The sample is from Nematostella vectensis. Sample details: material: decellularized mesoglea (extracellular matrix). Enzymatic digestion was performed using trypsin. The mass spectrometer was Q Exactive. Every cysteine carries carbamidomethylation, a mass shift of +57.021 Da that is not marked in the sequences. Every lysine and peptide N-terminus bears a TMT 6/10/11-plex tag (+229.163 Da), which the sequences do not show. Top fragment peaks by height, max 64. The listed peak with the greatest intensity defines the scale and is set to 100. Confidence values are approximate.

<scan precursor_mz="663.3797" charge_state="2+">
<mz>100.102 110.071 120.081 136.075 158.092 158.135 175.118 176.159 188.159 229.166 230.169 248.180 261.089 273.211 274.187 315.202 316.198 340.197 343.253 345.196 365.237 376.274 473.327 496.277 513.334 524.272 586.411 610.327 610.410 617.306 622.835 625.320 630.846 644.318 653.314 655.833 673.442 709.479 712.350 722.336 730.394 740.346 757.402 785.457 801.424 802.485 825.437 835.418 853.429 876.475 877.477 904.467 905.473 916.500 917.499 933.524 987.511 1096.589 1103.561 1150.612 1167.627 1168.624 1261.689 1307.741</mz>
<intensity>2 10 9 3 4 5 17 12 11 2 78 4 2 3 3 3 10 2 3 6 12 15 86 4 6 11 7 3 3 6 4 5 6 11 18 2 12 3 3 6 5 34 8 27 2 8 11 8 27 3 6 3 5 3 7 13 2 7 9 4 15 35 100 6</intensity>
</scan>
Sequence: YMESLPK
How sure: firm
Next best: none found
Theoretical neutral mass: 1324.7467 Da; Explained intensity: 52%; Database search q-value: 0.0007; Protein's organism: Nematostella vectensis; Neutral mass: 1324.745 Da; Order not shown by the fragments: none
Peak identities: 473.327: y2; 230.169: whole tag; 740.346: b4; 853.429: b5; 785.457: y5-17; 653.314: b3; 376.274: y1; 933.524: y6; 673.442: y4; 365.237: a1; 825.437: a5; 524.272: b2; 835.418: b5-18; 802.485: y5; 586.411: y3; 722.336: b4-18; 625.320: a3; 496.277: a2; 136.075: immonium Y; 712.350: a4; 916.500: y6-17